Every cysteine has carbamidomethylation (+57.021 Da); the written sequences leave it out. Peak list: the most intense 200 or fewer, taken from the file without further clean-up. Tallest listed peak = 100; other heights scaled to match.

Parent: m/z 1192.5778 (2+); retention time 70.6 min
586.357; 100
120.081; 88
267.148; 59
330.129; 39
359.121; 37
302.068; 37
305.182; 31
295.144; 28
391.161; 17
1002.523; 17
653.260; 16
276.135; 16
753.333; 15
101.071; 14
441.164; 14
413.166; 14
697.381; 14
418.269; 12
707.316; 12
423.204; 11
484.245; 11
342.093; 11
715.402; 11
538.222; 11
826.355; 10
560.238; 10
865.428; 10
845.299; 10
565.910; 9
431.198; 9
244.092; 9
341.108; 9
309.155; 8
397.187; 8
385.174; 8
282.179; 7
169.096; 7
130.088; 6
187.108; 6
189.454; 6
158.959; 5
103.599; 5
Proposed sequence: FFQDDVFPDTAVTWEPALSAK
Estimated confidence: fairly confident
Calculated mass: 2383.1372 Da
Matched intensity: 73%
Source protein: Coronin-7 (Coro7, Q9D2V7)
Position in protein: 819-839
Organism: Mus musculus
Order not shown by the fragments: V6-V12, T13-W14, P16-A17, S19-K21
Ion assignments:
m/z 305.182: y3
m/z 418.269: y4
m/z 586.357: y6
m/z 715.402: y7
m/z 1002.523: y9
m/z 295.144: b2
m/z 423.204: b3
m/z 538.222: b4
m/z 653.260: b5
m/z 130.088: y1-17
m/z 697.381: y7-18
m/z 267.148: a2
m/z 169.096: int(PA)
m/z 244.092: int(QD)
m/z 276.135: int(FQ)
m/z 282.179: int(PAL)
m/z 330.129: int(DDV)
m/z 359.121: int(QDD)
m/z 385.174: int(PDTA)
m/z 391.161: int(FQD)
m/z 484.245: int(PDTAV)
m/z 101.071: Q immonium
m/z 120.081: F immonium

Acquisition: The sample analysed here came from Mus musculus. Protease: trypsin. What were the spectra measured on? Q Exactive HF.